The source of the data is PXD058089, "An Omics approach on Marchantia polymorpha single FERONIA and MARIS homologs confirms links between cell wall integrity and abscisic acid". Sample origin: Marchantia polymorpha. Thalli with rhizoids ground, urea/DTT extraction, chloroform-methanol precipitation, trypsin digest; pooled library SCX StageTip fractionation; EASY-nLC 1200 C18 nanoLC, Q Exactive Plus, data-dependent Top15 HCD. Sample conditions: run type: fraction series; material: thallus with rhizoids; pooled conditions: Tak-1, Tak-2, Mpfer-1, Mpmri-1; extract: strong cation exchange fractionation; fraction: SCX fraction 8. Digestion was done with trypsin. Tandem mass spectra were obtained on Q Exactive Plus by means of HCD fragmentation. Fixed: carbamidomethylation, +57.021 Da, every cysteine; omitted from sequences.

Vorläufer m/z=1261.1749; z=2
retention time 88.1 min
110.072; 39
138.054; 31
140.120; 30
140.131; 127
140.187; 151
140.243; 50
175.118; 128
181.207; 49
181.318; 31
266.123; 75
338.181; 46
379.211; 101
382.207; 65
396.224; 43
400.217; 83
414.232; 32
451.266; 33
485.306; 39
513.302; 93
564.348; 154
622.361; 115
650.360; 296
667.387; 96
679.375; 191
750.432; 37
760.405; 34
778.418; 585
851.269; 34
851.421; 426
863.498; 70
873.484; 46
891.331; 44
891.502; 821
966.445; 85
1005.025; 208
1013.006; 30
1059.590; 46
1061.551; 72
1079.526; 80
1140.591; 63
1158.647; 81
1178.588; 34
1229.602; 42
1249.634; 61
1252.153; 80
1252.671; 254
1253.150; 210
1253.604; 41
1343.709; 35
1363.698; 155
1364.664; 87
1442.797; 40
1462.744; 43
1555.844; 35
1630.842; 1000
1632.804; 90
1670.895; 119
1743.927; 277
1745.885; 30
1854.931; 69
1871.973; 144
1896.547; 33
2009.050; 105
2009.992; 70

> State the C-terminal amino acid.
The residue is arginine (R).

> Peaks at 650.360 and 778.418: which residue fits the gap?
Here the gap is 128.058, a match for glutamine (Q) with its residue mass of 128.059.

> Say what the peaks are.
y1 +R: 175.12
y2 +Y: 338.18
y3 +I: 451.27
y4 +I: 564.35
y5 +D: 679.38
y7 +GD: 851.42
y8 +D: 966.45
y9 +I: 1079.53
y10 +V: 1178.59
y11 +A: 1249.63
y12 +N: 1363.70
y13 +V: 1462.74
y15 +PA: 1630.84
y16 +L: 1743.93
y17 +Q: 1871.97
y18 +H: 2009.05
y18++: 1005.03
y19++ +L: 1061.55
y21++ +SA: 1140.59
b5: 400.22
b6 +L: 513.30
b7 +H: 650.36
b8 +Q: 778.42
b9 +L: 891.50
b11 +PA: 1059.59
b12 +V: 1158.65
b15 +NAV: 1442.80
b17 +ID: 1670.90
y17-NH3: 1854.93
b5-H2O: 382.21
b8-H2O: 760.41
b9-H2O: 873.48
a6: 485.31
a7: 622.36
precursor-H2O++: 1252.15
precursor-NH3++: 1252.67
internal HQ: 266.12
imm H: 110.07

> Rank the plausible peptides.
AAVSALHQLPAVNAVIDGDDIIYR (confidence 0.99)

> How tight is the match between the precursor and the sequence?
A theoretical m/z of 1261.1741 puts the error at +0.6 ppm.